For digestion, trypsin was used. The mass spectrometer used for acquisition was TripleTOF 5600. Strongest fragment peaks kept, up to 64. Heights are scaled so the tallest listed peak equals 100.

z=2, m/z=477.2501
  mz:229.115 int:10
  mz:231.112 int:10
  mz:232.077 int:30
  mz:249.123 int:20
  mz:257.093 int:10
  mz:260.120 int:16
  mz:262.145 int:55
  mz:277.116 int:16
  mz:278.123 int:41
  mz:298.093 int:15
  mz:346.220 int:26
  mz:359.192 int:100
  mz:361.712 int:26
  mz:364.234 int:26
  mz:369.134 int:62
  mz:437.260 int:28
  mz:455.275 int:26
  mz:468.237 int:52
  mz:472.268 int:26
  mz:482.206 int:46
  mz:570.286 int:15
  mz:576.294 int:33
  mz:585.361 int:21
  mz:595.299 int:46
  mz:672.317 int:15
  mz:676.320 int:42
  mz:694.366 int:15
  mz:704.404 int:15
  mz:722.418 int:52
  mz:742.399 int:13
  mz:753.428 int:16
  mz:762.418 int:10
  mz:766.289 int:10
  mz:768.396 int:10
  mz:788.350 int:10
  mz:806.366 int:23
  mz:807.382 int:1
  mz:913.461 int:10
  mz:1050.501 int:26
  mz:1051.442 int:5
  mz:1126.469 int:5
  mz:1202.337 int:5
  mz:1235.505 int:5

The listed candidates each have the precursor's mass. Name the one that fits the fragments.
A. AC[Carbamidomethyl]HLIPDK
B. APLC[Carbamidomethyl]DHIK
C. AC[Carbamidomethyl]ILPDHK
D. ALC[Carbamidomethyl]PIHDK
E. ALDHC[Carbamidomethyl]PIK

Candidate A. b and y ion matches: 8 for A, 2 for B, 4 for C, 1 for D and 1 for E.

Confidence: very strong, 98%
Annotation:
232.077	b2
359.192	y3
361.712	y6^2
364.234	int. HLI
369.134	b3
468.237	prec-H2O^2
585.361	y5
595.299	b5
704.404	y6-H2O
722.418	y6
807.382	b7